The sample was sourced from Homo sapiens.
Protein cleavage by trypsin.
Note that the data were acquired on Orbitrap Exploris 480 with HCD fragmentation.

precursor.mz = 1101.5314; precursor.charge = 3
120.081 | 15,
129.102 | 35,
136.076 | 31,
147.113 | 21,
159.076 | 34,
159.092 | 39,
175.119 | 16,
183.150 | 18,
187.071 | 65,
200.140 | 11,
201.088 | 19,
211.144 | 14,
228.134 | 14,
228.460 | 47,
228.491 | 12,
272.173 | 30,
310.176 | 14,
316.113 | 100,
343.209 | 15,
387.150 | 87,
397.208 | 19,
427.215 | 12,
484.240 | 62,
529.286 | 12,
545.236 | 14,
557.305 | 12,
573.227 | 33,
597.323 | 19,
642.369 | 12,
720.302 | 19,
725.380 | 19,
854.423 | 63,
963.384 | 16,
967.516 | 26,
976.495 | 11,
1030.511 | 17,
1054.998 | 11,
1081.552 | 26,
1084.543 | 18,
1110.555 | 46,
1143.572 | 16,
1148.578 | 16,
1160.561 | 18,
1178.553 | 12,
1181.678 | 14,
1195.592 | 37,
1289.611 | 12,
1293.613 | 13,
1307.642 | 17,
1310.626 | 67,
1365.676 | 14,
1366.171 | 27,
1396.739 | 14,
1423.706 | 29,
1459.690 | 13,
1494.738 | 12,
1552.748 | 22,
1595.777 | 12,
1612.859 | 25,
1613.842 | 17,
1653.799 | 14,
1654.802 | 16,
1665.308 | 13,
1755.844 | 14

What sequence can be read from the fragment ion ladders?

The 3+ precursor at m/z 1101.5314 corresponds to a neutral mass of 3301.572 Da.

y ladder (C-terminus first), start = water + proton (19.018):
y1 147.113: +128.095 = K
y2 310.176: +163.063 = Y
y3 397.208: +87.032 = S
y4 484.240: +87.032 = S
y5 597.323: +113.083 = L/I
y6 725.380: +128.057 = Q
y7 854.423: +129.043 = E
y8 967.516: +113.093 = L/I
y9 1081.552: +114.036 = N
y10 1195.592: +114.040 = N
y11 1310.626: +115.034 = D
y12 1423.706: +113.080 = L/I
y13 1552.748: +129.042 = E
y14 1653.799: +101.051 = T
What is left from the last y ion to MH+: 1648.78 = an unresolved gap

b series, N-terminal end first, starting from the mass of a proton (1.007):
b 187.071: +186.064 = a gap that fits W, or A + D, or E + G (order open)
b 316.113: +129.042 = E
b 387.150: +71.037 = A
b 573.227: +186.077 = W
b 720.302: +147.075 = F
b 963.384: +243.082 = a gap that fits D + Q, or E + N, or G + W (order open)

Between the cleavages of b 963.384 and y 1653.799, by the precursor mass: 686.40 = an unresolved gap

That gives {186.064}EAWF{243.082}{686.40}TELDNNLEQLSSYK; these steps do not settle the rest. I and L are not distinguished.

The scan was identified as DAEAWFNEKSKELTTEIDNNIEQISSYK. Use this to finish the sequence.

186.064: DA, 186.064 by calculation
243.082: NE, 243.086 by calculation
686.40: KSKELT, 686.396 by calculation
Whole peptide: calculated 3301.563 Da, measured 3301.572.

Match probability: 99%
Identified fragments: 147.11 = y_1 +K | 310.18 = y_2 +Y | 397.21 = y_3 +S | 484.24 = y_4 +S | 597.32 = y_5 +I | 725.38 = y_6 +Q | 854.42 = y_7 +E | 967.52 = y_8 +I | 1081.55 = y_9 +N | 1195.59 = y_10 +N | 1310.63 = y_11 +D | 1423.71 = y_12 +I | 1552.75 = y_13 +E | 1653.80 = y_14 +T | 1365.68 = y_23^2+ | 187.07 = b_2 +DA | 316.11 = b_3 +E | 387.15 = b_4 +A | 573.23 = b_5 +W | 720.30 = b_6 +F | 963.38 = b_8 +NE | 1289.61 = b_22^2+ | 129.10 = y_1-H2O | 159.08 = a_2 | 545.24 = a_5 | 200.14 = int(NI-CO) | 201.09 = int(AE) | 228.13 = int(NI) | 120.08 = immonium F | 136.08 = immonium Y | 159.09 = immonium W | 1366.17 = y_23^2+ 13C | 1654.80 = y_14 13C